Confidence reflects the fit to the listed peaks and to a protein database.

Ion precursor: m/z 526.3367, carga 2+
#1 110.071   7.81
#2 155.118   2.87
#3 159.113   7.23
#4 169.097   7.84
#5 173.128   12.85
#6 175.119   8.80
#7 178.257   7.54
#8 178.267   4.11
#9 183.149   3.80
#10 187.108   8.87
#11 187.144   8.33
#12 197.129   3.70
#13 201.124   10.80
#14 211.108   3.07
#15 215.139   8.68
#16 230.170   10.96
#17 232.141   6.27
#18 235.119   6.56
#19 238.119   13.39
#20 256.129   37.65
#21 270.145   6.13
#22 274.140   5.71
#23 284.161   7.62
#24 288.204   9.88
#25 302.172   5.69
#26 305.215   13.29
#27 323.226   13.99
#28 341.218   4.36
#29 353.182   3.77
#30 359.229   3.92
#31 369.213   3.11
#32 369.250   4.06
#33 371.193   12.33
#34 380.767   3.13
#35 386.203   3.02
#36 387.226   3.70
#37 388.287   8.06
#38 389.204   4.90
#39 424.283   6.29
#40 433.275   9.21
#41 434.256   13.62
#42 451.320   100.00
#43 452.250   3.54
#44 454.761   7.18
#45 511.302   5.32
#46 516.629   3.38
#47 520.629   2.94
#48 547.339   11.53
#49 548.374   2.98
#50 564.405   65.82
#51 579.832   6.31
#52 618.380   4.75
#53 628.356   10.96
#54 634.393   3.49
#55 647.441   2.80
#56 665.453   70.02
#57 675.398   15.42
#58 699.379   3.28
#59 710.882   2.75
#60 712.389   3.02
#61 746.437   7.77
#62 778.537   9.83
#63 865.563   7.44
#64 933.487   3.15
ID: VSSLTLK[TMTpro], 0.98
PTMs: a TMTpro tag on K7
Monoisotopic mass: 1050.6610 Da
Error: -2.0 ppm
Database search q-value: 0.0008
From protein: Neural cell adhesion molecule 1 (Ncam1, P13595)
Taxon: Mus musculus
Neutral mass: 1050.659 Da
Order not fixed by the main ion series: V1-S2
Peak assignments:
| m/z | ion |
|---|---|
| 451.320 | y(1) |
| 564.405 | y(2) |
| 665.453 | y(3) |
| 778.537 | y(4) |
| 865.563 | y(5) |
| 187.108 | b(2) |
| 274.140 | b(3) |
| 387.226 | b(4) |
| 647.441 | y(3)-H2O |
| 380.767 | y(4)-H2O(2+) |
| 424.283 | y(5)-H2O(2+) |
| 169.097 | b(2)-H2O |
| 256.129 | b(3)-H2O |
| 369.213 | b(4)-H2O |
| 159.113 | a(2) |
| 359.229 | a(4) |
| 173.128 | internal SL-CO |
| 187.144 | internal LT-CO |
| 197.129 | internal LT-H2O |
| 201.124 | internal SL |
| 215.139 | internal LT |
| 284.161 | internal SLT-H2O |
| 302.172 | internal SLT |
| 389.204 | internal SSLT |
| 305.215 | whole tag |

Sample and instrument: The origin of the sample is Mus musculus. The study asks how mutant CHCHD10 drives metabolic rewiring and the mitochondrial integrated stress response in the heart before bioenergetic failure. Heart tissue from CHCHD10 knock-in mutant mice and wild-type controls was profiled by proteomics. Conditions of this sample: material: heart. The protease here was trypsin. Which instrument and fragmentation? Orbitrap Fusion Lumos and HCD.